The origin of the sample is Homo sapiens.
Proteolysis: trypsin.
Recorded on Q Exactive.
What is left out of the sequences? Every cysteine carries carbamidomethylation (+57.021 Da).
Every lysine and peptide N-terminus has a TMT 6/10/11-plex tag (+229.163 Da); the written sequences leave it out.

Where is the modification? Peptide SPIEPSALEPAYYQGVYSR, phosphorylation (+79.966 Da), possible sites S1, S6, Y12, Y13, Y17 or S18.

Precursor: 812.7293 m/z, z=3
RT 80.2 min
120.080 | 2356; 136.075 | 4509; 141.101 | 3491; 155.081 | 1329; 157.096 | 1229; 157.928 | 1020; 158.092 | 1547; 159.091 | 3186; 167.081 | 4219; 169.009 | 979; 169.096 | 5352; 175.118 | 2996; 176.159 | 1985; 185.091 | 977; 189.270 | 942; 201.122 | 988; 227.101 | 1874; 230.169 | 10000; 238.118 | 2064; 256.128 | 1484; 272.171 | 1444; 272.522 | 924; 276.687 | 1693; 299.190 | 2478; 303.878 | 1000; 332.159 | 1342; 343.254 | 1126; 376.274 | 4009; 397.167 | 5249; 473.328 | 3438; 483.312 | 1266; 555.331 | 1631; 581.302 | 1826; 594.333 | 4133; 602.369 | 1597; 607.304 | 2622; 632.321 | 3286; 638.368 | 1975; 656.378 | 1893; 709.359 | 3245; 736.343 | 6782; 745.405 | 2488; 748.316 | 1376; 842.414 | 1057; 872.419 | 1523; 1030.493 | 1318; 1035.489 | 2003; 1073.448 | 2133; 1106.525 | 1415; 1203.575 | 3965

S1 accounts for b1 at 397.167, b3 at 607.304 and b4 at 736.343, which S6 cannot do. When tested against b1 at 397.167, b4 at 736.343 and y10 at 1203.575, the placement at S1 holds and the placement at Y12 does not. Compatible with b1 at 397.167, b4 at 736.343 and y10 at 1203.575: S1. Not compatible: Y13. The peptide is S(ph)PIEPSALEPAYYQGVYSR, with the modification on S1.

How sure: near certain
Fragment annotation: 136.075 imm Y | 158.092 y1-NH3 | 175.118 y1 | 230.169 cleaved tag | 238.118 int(PSA-H2O) | 256.128 int(PSA) | 332.159 int(PAY) | 397.167 b1 | 581.302 y5 | 607.304 b3 | 638.368 b4-H3PO4 | 709.359 y6 | 736.343 b4 | 872.419 y7 | 1035.489 y8 | 1106.525 y9 | 1203.575 y10